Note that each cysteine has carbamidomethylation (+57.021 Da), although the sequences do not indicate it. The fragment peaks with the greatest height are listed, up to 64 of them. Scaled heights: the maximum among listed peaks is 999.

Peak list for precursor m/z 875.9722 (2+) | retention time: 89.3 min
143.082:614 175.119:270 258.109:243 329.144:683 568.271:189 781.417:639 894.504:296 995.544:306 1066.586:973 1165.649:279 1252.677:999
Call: AAADAVSVATISGSIVYR
Posterior probability: 99%
Mods: none; Elemental formula: C76H127N21O26; Share of listed intensity explained: 100%; Bonds covered: 9 of 17; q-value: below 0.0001
Fragment assignments:
1252.68,y(12)
1066.59,y(10)
329.14,b(4)
781.42,y(7)
143.08,b(2)
995.54,y(9)
894.50,y(8)
1165.65,y(11)
175.12,y(1)
258.11,int. AAD
568.27,b(7)-H2O

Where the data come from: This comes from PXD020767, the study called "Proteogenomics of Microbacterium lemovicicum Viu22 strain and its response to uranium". Origin (species): Microbacterium sp. LEw-1055. Conditions of this sample: strain: Viu22. Protein cleavage by trypsin. What were the spectra measured on? Q Exactive HF.